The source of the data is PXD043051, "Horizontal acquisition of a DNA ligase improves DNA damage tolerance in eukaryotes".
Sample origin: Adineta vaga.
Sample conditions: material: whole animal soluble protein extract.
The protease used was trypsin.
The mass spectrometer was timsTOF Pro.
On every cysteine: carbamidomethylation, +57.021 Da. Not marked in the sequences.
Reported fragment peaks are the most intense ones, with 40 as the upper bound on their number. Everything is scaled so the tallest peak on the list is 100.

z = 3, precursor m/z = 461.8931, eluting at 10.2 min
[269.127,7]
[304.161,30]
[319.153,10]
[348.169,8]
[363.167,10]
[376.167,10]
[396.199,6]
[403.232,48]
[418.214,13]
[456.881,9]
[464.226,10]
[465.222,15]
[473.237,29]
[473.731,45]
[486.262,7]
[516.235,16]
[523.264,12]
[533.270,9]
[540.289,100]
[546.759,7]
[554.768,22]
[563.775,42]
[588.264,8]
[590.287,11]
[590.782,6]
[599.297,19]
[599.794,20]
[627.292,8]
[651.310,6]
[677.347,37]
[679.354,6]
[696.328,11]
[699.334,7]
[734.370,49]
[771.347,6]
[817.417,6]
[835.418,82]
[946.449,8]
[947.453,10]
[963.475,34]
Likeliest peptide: WAYQTGHHVER [99%]
Modified residues: none; Molecular formula: C62H86N20O17; Theoretical neutral mass: 1382.6480 Da; Precursor error: +6.8 ppm; Intensity explained: 78%; Backbone bonds with an ion: 9 of 10
Identified fragments:
- y2, 304.161
- int(AYQ), 363.167
- y3, 403.232
- y7^2, 418.214
- y8-H2O^2, 473.237
- y8-NH3^2, 473.731
- y4-NH3, 523.264
- y4, 540.289
- y9-H2O^2, 554.768
- y9^2, 563.775
- y10-H2O^2, 590.287
- y10-NH3^2, 590.782
- y10^2, 599.297
- y10^2+i, 599.794
- y5, 677.347
- y6, 734.370
- y7-H2O, 817.417
- y7, 835.418
- y8-NH3, 946.449
- y8, 963.475